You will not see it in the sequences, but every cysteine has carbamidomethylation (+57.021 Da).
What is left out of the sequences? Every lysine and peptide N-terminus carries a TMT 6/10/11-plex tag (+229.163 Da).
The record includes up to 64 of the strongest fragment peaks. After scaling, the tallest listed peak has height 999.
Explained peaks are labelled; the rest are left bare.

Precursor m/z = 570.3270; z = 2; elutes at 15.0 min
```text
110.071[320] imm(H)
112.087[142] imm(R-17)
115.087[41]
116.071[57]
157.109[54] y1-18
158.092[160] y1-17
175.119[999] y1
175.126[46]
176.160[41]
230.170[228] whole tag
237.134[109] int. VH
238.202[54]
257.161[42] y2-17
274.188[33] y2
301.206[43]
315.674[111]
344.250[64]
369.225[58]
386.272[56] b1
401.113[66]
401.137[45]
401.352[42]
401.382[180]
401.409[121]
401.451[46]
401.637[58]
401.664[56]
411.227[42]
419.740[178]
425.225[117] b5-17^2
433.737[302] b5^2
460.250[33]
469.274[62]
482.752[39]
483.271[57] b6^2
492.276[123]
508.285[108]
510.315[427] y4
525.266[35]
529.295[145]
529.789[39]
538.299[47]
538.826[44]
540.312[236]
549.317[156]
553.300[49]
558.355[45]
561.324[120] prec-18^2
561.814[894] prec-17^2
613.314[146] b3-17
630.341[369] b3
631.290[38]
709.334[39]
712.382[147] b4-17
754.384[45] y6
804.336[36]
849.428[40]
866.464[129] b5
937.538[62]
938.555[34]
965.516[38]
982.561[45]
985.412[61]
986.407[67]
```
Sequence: REDVHVR
Reliability: 70%
Precursor neutral mass: 1138.639 Da

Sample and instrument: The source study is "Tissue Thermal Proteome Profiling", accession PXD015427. The sample originates from Rattus norvegicus. The peptides come from proteins digested with trypsin. Instrument = Q Exactive; fragmentation = HCD.